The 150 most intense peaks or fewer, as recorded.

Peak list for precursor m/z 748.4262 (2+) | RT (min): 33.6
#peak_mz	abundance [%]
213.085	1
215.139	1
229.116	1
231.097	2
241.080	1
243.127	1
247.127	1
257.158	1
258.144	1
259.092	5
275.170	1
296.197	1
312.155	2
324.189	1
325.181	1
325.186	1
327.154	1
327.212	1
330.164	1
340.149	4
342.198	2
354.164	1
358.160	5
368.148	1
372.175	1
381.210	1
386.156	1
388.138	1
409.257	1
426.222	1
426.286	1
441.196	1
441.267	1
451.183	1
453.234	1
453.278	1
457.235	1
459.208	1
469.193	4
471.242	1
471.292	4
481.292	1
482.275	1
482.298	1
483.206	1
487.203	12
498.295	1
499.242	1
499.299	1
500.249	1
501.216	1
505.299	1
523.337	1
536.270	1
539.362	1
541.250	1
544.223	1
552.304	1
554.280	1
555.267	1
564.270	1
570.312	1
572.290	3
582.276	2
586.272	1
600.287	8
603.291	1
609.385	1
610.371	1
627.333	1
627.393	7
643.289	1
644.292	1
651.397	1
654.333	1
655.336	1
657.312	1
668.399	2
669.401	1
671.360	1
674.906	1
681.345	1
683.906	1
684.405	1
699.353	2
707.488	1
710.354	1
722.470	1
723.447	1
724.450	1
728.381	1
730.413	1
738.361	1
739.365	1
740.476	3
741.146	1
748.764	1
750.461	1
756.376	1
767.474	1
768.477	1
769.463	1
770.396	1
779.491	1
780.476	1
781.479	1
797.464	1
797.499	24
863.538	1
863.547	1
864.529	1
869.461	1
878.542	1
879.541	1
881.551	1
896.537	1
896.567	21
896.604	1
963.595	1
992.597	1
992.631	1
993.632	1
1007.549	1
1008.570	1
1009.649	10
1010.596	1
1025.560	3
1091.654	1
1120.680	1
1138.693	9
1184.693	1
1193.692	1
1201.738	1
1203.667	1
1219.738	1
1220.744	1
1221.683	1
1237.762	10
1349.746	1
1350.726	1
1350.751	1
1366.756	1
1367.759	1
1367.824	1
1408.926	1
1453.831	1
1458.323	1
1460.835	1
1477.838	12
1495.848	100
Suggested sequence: EEVEIVGIRPVQK
Match probability: 99%
Intensity explained: 84%; Bonds covered: 11 of 12; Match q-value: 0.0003; Source protein: Elongation factor Tu (tufA, Q99QM0); Location: 243-255; Taxon: Caulobacter vibrioides; Order not shown by the fragments: P10-V11
Peak identities: y2 275.170; y4 471.292; y5 627.393; y6 740.476; y7 797.499; y8 896.567; y9 1009.649; y10 1138.693; y11 1237.762; y12++ 683.906; b2 259.092; b3 358.160; b4 487.203; b5 600.287; b6 699.353; b7 756.376; b8 869.461; b9 1025.560; b11 1221.683; b12 1349.746; y2-H2O 257.158; y2-NH3 258.144; y4-H2O 453.278; y5-NH3 610.371; y6-NH3 723.447; y7-NH3 780.476; y9-NH3 992.631; y10-H2O 1120.680; y11-NH3 1220.744; y12-H2O++ 674.906; b2-H2O 241.080; b3-H2O 340.149; b4-H2O 469.193; b5-H2O 582.276; b6-H2O 681.345; b7-H2O 738.361; b9-H2O 1007.549; b11-H2O 1203.667; a2 231.097; a3 330.164; a4 459.208; a5 572.290; a6 671.360; a7 728.381; a11 1193.692; p 1495.848; int(EV) 229.116; int(PVQ) 325.186; int(GIR) 327.212; int(VEIV) 441.267; int(EVEI) 471.242; y12++ M+1 684.405; y6-NH3 M+1 724.450; b7-H2O M+1 739.365; y7-NH3 M+1 781.479; y9-NH3 M+1 993.632; b12 M+1 1350.751

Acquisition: Sample from Caulobacter vibrioides NA1000. The sample: strain: NA1000; material: whole cells. The peptides come from proteins digested with trypsin. Instrument | timsTOF Pro.